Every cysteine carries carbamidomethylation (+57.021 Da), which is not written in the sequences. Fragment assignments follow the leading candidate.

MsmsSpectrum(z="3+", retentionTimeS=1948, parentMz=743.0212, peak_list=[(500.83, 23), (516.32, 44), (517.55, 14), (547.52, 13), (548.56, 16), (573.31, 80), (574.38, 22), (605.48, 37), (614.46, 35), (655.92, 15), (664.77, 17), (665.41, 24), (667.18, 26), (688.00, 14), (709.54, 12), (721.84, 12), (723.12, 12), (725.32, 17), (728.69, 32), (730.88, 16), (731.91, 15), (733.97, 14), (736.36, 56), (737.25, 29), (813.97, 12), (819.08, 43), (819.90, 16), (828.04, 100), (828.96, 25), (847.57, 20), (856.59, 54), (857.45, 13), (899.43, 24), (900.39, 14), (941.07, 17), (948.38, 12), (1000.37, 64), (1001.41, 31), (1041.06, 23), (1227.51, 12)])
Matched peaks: 828.04 [b14++], 573.31 [y6], 1000.37 [y9], 736.36 [y7], 856.59 [b15++], 516.32 [y5], 819.08 [b14-H2O++], 605.48 [b11-H2O++], 614.46 [b11++], 1001.41 [y9 iso1], 737.25 [y7 iso1], 899.43 [y8], 1041.06 [b19++], 500.83 [y9++], 574.38 [y6 iso1], 847.57 [b15-H2O++], 664.77 [b12++ or y12-H2O++], 655.92 [b12-H2O++], 900.39 [y8 iso1], 948.38 [b17++], 1227.51 [b11]
Candidate: ADLHVPFTCSVTYYGPSGQK
Certainty: 90%
Modified residues: only the fixed ones; Mass error: +0.1 ppm; Matched intensity: 70%; Source protein: CD166 antigen (ALCAM, A0A9L0TGI1); Residues: 212-231; Organism: Equus caballus; Precursor neutral mass: 2226.042 Da

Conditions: The sample was taken from Equus caballus. Cleaved with trypsin. Data were collected on Orbitrap Fusion. Fragments were measured at unit resolution, so match them within 0.5 m/z.